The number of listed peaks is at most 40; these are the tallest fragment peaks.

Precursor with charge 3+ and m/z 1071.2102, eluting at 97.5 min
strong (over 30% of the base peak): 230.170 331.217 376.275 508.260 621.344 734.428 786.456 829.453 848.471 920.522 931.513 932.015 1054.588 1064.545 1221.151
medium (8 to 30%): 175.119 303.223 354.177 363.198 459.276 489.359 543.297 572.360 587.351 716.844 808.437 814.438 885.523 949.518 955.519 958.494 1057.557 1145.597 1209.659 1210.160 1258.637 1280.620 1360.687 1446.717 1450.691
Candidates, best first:
- (tmt)-YDLLNTDSETSLALSTNSVEPQQLSTR (99%)
Modified residues: a TMT 6/10/11-plex tag on the N-terminus | Protein match: Serine/threonine-protein kinase Wnk (Wnk, M9PGC5) | Protein positions: 882-908 | Order not shown by the fragments: Y1-D2, S8-E9, T10-L14, S15-T16, N17-S18, P21-L24, S25-T26
Annotated peaks:
y(1)	175.119
intact tag	230.170
internal-PQQ	354.177
y(3)	363.198
b(2)	508.260
b(3)	621.344
b(4)	734.428
y(7)	829.453
b(5)	848.471
b(6)-H2O	931.513
b(6)	949.518
y(8)	958.494
y(9)	1057.557
b(7)	1064.545
y(11)	1258.637
b(9)	1280.620
y(13)	1446.717
b(11)-H2O	1450.691

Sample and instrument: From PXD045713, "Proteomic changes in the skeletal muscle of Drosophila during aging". Sample from Drosophila melanogaster. Sample details: run type: fraction series; strain: w1118; material: thorax (skeletal muscle), male; mixed conditions: age 1 week and 8 weeks; fraction: 14. Proteolysis was carried out with trypsin. Acquisition: HCD on Orbitrap Fusion.